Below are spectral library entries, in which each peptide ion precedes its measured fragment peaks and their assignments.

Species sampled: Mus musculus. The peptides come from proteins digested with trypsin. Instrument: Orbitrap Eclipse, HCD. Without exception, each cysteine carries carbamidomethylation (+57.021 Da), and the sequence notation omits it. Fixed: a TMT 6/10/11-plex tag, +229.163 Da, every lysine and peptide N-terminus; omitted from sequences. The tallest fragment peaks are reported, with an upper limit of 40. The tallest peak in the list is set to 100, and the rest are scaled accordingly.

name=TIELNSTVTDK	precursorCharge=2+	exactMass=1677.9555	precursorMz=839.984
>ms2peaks
- 110.071 (4%)
- 173.149 (8%)
- 175.156 (4%)
- 176.159 (7%)
- 181.574 (5%)
- 186.153 (6%)
- 188.159 (9%)
- 230.170 (100%) tag ion
- 243.134 (5%) IE internal
- 248.181 (5%)
- 287.192 (11%)
- 303.223 (18%) a1
- 313.207 (5%)
- 331.218 (44%) b1
- 376.276 (52%) y1
- 416.307 (10%) a2
- 426.291 (3%) b2-H2O
- 444.302 (19%) b2
- 491.302 (8%) y2
- 545.349 (12%) a3
- 573.344 (40%) b3
- 592.350 (12%) y3
- 686.428 (11%) b4
- 691.418 (5%) y4
- 792.465 (4%) y5
- 800.471 (10%) b5
- 879.497 (4%) y6
- 880.500 (4%) y6 iso1
- 887.503 (5%) b6
- 888.506 (6%)
- 970.539 (3%) b7-H2O
- 971.540 (5%)
- 988.551 (4%) b7
- 989.553 (5%) b7 iso1
- 994.543 (5%)
- 1107.627 (5%)
- 1236.670 (4%)
- 1304.693 (5%)
- 1522.834 (4%)
- 1525.843 (4%)
Confidence: 0.99

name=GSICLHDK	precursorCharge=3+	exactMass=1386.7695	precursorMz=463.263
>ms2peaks
- 110.071 (100%) imm H
- 116.016 (6%)
- 133.043 (31%) imm C(cam)
- 136.076 (8%)
- 158.092 (13%)
- 175.119 (22%)
- 181.575 (10%)
- 187.123 (7%)
- 188.159 (7%)
- 230.170 (82%) tag ion
- 253.093 (11%) HD internal
- 287.191 (10%) b1
- 314.684 (16%) y3^2+
- 316.161 (6%)
- 346.228 (23%) a2
- 356.213 (6%) b2-H2O
- 365.238 (6%)
- 374.223 (77%) b2
- 376.275 (78%) y1
- 393.233 (11%)
- 459.312 (39%) a3
- 480.265 (25%)
- 487.307 (68%) b3
- 491.302 (69%) y2
- 504.334 (11%)
- 533.303 (9%)
- 556.328 (29%)
- 565.354 (6%)
- 593.349 (11%)
- 619.342 (42%) a4
- 628.361 (25%) y3
- 647.337 (56%) b4
- 650.370 (19%)
- 696.366 (6%)
- 732.426 (11%) a5
- 760.421 (9%) b5
- 767.404 (14%)
- 768.402 (16%)
- 770.413 (12%)
- 771.410 (14%)
Confidence: 0.99

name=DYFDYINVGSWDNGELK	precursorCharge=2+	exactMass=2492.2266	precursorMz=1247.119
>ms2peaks
- 136.076 (8%) imm Y
- 159.092 (6%) imm W
- 173.149 (5%)
- 175.156 (2%)
- 176.160 (5%)
- 181.574 (8%)
- 186.153 (5%)
- 188.159 (7%)
- 230.170 (67%) tag ion
- 247.196 (3%)
- 248.181 (10%)
- 251.102 (3%) DY-CO internal
- 273.212 (14%)
- 279.098 (2%) DY internal
- 345.197 (60%) b1
- 376.276 (31%) y1
- 426.166 (6%) YFD internal
- 480.265 (22%) a2
- 489.360 (21%) y2
- 508.260 (23%) b2
- 531.297 (2%)
- 618.403 (4%) y3
- 627.334 (10%) a3
- 655.329 (13%) b3
- 672.355 (3%)
- 675.424 (9%) y4
- 698.371 (5%)
- 731.414 (3%)
- 770.355 (100%) b4
- 772.441 (2%) y5-NH3
- 789.466 (12%) y5
- 904.493 (5%) y6
- 905.424 (12%) a5
- 933.418 (27%) b5
- 1018.508 (4%) a6
- 1046.502 (10%) b6
- 1090.571 (3%) y7
- 1160.546 (11%) b7
- 1161.548 (11%) b7 iso1
- 1234.625 (6%) y9
Confidence: 0.99

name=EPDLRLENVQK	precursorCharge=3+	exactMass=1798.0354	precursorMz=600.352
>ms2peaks
- 110.071 (22%)
- 136.076 (5%)
- 173.150 (6%)
- 175.119 (8%)
- 176.160 (6%)
- 186.153 (5%)
- 188.160 (6%)
- 230.170 (100%) tag ion
- 248.181 (14%)
- 253.166 (9%)
- 315.259 (13%)
- 317.202 (7%)
- 331.218 (22%) a1
- 343.254 (13%)
- 359.213 (40%) b1
- 376.276 (36%) y1
- 386.296 (9%)
- 477.323 (6%)
- 487.307 (10%) y2-NH3
- 499.308 (5%)
- 504.334 (19%) y2
- 547.346 (10%)
- 547.847 (12%)
- 568.352 (8%)
- 571.292 (54%) b3
- 590.407 (6%)
- 603.402 (7%) y3
- 614.882 (40%) y8^2+
- 615.383 (45%) y8^2+ iso1
- 661.444 (9%)
- 665.389 (8%)
- 717.445 (8%) y4
- 720.921 (6%) y10^2+
- 721.423 (9%) y10^2+ iso1
- 821.462 (12%)
- 822.966 (14%)
- 823.457 (13%) b5-NH3
- 1043.616 (5%)
- 1071.630 (10%)
- 1073.639 (11%)
Confidence: 0.99

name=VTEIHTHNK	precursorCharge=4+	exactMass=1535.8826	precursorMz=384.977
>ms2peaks
- 110.071 (84%) imm H
- 151.125 (6%)
- 157.125 (6%)
- 166.061 (4%)
- 166.097 (7%)
- 167.093 (6%)
- 173.149 (3%)
- 174.592 (4%)
- 186.153 (5%)
- 188.159 (8%)
- 193.108 (5%)
- 193.141 (6%)
- 195.088 (8%)
- 211.119 (6%) HT-CO internal
- 221.103 (7%) HT-H2O internal
- 229.167 (8%)
- 230.170 (100%) tag ion
- 239.114 (15%) HT internal
- 251.150 (5%) IH internal
- 301.244 (25%) a1
- 314.136 (6%)
- 314.192 (4%) y3^2+
- 329.238 (36%) b1
- 376.276 (19%) y1
- 402.255 (6%)
- 402.291 (5%) a2
- 412.275 (12%) b2-H2O
- 430.286 (23%) b2
- 459.276 (3%)
- 473.292 (6%) y2-NH3
- 475.308 (3%)
- 490.318 (23%) y2
- 503.302 (4%)
- 531.333 (15%) a3
- 541.318 (4%) b3-H2O
- 559.328 (30%) b3
- 627.377 (5%) y3
- 644.417 (3%) a4
- 672.412 (7%) b4
- 728.424 (3%) y4
Confidence: 0.99